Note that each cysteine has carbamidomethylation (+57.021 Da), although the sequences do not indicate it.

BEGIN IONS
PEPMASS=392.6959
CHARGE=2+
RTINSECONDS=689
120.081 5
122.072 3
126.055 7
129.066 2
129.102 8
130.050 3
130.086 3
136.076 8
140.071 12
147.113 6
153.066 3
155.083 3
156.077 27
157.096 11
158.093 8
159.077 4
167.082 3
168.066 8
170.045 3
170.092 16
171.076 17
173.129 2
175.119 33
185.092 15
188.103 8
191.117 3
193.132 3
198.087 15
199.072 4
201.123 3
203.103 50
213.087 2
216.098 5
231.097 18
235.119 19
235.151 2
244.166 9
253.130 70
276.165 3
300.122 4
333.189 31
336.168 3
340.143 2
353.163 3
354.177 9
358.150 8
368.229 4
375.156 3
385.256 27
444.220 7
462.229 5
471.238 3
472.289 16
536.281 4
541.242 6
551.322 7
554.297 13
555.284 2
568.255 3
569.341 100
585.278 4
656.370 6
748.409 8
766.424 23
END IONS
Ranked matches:
1. TESLTPH	90%
Error: +1.2 ppm | Bond coverage: 4 of 6 | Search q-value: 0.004 | Protein match: Somatomedin-B and thrombospondin type-1 domain-containing protein (SBSPON, Q8IVN8) | Precursor neutral mass: 783.377 Da | Residues the ladder does not order: T1-E2, S3-L4
Assignments:
- y1, 156.077
- y2, 253.130
- y3, 354.177
- y5, 554.297
- b2, 231.097
- y2-18, 235.119
- y3-18, 336.168
- y5-18, 536.281
- b2-18, 213.087
- b3-18, 300.122
- a2, 203.103

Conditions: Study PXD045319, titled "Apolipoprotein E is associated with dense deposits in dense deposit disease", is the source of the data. The material is from Homo sapiens. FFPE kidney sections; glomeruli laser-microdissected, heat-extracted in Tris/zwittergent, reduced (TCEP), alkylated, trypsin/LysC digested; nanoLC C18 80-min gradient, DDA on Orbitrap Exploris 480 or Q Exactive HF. Conditions of this sample: material: laser-microdissected glomeruli (FFPE kidney biopsy). The digestion used trypsin.